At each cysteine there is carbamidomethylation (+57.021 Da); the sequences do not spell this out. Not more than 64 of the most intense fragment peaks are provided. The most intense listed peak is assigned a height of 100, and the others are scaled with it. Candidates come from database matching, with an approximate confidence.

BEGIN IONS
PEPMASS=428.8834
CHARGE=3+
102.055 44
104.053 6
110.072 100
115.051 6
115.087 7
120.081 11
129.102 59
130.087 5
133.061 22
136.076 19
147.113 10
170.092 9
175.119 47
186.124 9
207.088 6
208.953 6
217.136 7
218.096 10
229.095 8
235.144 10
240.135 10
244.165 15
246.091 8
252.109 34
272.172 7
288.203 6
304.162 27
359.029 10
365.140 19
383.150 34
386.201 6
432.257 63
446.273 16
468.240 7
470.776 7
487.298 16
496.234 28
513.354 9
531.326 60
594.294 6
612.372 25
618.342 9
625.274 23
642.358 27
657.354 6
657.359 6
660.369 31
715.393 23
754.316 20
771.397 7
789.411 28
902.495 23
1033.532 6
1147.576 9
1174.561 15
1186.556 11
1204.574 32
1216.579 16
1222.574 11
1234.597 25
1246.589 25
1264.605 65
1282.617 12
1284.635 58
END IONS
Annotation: 175.119 -> y1 +R, 304.162 -> y2 +E, 432.257 -> y3 +K, 531.326 -> y4 +V, 660.369 -> y5 +E, 789.411 -> y6 +E, 902.495 -> y7 +L, 1033.532 -> y8 +M, 1147.576 -> y9 +N, 252.109 -> b2 +HN, 383.150 -> b3 +M, 496.234 -> b4 +L, 625.274 -> b5 +E, 754.316 -> b6 +E, 642.358 -> y5-18, 771.397 -> y6-18, 386.201 -> y6-18^2+, 365.140 -> b3-18, 468.240 -> a4, 1284.635 -> precursor, 218.096 -> int. NM-28, 246.091 -> int. NM, 102.055 -> imm E, 104.053 -> imm M, 110.072 -> imm H
Possible sequences:
#1 HNMLEEVKER 99%
Modifications: none
Share of listed intensity explained: 56%
Backbone bonds with an ion: 9 of 9
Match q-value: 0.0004

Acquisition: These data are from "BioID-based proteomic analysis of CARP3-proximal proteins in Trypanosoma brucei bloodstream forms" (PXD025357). Sample organism: Trypanosoma brucei. The sample: material: cells; time: bloodstream form. Enzyme used for proteolysis: trypsin. What were the spectra measured on? Q Exactive. The peak lists were processed by MaxQuant, which moves fragments of known charge to their 1+ m/z.